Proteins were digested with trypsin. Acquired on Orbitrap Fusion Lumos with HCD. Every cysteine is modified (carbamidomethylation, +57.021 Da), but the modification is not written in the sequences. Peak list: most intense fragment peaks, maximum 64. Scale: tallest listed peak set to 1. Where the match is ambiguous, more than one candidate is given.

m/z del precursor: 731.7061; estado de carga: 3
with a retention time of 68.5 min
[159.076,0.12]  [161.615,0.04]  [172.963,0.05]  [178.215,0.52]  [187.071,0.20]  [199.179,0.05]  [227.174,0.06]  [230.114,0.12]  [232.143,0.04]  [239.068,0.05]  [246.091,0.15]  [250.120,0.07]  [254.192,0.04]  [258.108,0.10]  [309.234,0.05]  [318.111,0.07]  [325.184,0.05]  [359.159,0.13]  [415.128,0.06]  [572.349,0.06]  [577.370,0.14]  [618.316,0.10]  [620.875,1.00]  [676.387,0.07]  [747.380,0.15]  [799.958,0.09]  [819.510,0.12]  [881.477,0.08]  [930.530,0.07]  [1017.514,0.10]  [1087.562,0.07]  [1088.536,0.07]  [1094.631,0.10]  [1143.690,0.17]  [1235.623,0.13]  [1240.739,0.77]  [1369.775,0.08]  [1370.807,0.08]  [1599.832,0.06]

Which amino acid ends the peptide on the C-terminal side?
K (lysine).

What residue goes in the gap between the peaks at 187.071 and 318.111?
Delta = 131.040; match: methionine (M) (residue mass 131.040).

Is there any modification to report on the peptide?
Yes. On the peptide: a diglycine remnant of ubiquitin on K13.

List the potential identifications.
GEMNYTQEPPVQK[+114.0429]GFLLK
Assignment confidence: very high, 99%
Lower-ranked matches: none close

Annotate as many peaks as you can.
mz,ion
577.370,y5+
819.510,y6+ +K[+114.0429]
1143.690,y9+ +PVQ
572.349,y9++
1240.739,y10+ +P
620.875,y10++
1369.775,y11+ +E
799.958,y13++ +TQ
881.477,y14++ +Y
187.071,b2+ +GE
318.111,b3+ +M
930.530,y7-NH3+
676.387,y11-H2O++
415.128,b4-NH3+
159.076,a2+
199.179,int(LL-CO)
227.174,int(LL)
230.114,int(TQ)
246.091,int(MN)
258.108,int(QE)
359.159,int(TQE)